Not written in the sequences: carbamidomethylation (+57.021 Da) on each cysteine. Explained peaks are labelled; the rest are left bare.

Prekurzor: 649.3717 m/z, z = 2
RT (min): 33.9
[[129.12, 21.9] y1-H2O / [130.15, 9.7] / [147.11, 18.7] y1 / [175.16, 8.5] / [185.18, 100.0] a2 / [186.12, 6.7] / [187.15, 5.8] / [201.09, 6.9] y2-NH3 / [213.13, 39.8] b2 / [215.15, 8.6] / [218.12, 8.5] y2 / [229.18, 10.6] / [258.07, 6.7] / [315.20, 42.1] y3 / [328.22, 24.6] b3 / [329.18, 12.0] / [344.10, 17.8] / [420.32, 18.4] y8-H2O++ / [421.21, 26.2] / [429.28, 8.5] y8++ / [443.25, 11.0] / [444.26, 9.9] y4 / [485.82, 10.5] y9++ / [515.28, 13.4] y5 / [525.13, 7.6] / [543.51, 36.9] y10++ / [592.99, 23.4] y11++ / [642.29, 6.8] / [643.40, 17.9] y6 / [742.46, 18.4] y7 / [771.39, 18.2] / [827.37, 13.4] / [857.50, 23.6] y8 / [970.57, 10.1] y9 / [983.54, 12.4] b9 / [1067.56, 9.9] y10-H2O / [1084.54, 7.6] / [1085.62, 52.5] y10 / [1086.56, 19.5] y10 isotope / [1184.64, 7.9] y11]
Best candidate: IVDLDVKAEPAK, probability 99%
Molecular formula: C58H100N14O19
Calculated monoisotopic mass: 1296.7289 Da
Intensity explained: 76%
Backbone bonds with an ion: 11 of 11
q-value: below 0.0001
Species: Mycolicibacterium smegmatis
Measured neutral mass: 1296.729 Da
Residues whose order the peaks leave open: none

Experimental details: The sample was prepared from Mycolicibacterium smegmatis. The sample: material: whole cells; medium: Middlebrook 7H9; time: mid-exponential phase (OD600 0.8); genotype: nagA deletion mutant. Peptides were produced with trypsin as the protease. The spectra were recorded on Orbitrap Fusion. Expect fragment mass errors of up to 0.5 m/z.